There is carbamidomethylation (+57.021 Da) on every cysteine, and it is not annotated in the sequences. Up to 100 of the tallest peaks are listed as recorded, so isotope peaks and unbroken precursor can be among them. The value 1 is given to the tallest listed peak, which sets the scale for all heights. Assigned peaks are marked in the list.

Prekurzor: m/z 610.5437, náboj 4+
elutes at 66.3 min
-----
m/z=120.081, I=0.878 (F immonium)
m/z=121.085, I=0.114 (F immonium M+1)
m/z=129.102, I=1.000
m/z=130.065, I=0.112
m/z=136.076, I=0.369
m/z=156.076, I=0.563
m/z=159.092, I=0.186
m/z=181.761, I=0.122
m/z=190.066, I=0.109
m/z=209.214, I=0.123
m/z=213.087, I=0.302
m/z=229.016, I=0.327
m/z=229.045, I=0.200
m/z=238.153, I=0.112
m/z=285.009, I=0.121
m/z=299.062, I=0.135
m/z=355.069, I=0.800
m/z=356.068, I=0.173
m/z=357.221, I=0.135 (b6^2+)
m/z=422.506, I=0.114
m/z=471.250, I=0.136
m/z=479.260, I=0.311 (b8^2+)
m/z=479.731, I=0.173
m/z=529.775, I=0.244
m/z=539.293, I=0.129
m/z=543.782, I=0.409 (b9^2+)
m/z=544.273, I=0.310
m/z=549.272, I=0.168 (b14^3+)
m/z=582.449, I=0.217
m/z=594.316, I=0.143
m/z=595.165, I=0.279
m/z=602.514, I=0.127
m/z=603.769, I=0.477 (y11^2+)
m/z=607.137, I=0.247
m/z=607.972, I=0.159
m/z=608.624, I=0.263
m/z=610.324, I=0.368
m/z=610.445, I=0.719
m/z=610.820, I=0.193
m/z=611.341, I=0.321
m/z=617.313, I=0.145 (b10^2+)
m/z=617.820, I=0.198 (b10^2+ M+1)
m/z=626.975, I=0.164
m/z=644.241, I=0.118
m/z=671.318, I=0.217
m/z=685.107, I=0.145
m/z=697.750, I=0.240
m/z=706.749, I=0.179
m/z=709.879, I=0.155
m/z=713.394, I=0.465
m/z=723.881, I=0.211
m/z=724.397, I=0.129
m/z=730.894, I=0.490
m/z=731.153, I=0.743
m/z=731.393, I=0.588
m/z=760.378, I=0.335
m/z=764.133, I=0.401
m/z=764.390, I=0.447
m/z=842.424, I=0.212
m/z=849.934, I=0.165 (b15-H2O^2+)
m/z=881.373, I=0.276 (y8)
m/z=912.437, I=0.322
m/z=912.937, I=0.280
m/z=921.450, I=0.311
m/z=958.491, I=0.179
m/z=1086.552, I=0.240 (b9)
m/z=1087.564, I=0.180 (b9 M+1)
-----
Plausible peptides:
1. KLRFPAEDEFPDLSAHNNHMA | 90%
Formula: C107H159N31O33S
Backbone bonds with an ion: 6 of 20
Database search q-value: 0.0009
Protein: Creatine kinase B-type (CKB, P12277)
Protein positions: 11-31
Protein's organism: Homo sapiens
Order not fixed by the main ion series: K1-A6, E7-D8, P11-L13, A15-A21

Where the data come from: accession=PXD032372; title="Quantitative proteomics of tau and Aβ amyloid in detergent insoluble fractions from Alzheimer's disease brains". In terms of species, the sample is from Homo sapiens. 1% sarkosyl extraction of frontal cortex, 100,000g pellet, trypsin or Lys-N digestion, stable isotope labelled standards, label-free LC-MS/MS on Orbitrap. Conditions of this sample: material: frontal cortex; clinical group: Alzheimer's disease. For digestion, Lys-N was used. Run on Orbitrap Eclipse, fragmented with HCD.